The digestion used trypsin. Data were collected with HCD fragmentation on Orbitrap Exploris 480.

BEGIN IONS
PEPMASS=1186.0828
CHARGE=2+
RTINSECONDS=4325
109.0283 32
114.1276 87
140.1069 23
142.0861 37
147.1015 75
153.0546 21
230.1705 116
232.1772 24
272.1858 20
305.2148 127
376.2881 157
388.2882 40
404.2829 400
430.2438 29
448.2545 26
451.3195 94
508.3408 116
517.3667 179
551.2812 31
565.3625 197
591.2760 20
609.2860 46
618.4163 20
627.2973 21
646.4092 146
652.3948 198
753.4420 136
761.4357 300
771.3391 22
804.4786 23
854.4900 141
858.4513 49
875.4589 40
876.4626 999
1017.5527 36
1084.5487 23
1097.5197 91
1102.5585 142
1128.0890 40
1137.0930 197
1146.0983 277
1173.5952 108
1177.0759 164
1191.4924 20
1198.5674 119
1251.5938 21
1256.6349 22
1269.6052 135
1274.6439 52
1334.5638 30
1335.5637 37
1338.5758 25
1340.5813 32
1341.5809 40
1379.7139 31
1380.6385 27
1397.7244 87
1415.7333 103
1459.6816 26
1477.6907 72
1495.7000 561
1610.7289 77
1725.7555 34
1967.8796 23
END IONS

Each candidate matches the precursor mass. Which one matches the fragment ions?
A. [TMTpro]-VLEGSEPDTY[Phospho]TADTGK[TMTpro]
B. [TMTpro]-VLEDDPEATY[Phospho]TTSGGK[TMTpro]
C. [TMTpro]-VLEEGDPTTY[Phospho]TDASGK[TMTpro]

Best fit: B

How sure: confident
Annotated peaks:
mz,ion
305.2148,cleaved tag
376.2881,a1
404.2829,b1
451.3195,y1
508.3408,y2
517.3667,b2
565.3625,y3
591.2760,y8-NH3++
618.4163,a3
646.4092,b3
652.3948,y4
753.4420,y5
761.4357,b4
854.4900,y6
858.4513,b5-H2O
876.4626,b5
1084.5487,b7-H2O
1097.5197,y7
1102.5585,b7
1137.0930,prec-H3PO4++
1173.5952,b8
1177.0759,prec-H2O++
1198.5674,y8
1251.5938,y9-H2O
1256.6349,b9-H2O
1269.6052,y9
1274.6439,b9
1380.6385,y10-H2O
1477.6907,y11-H2O
1495.7000,y11
1610.7289,y12
1725.7555,y13
1967.8796,y15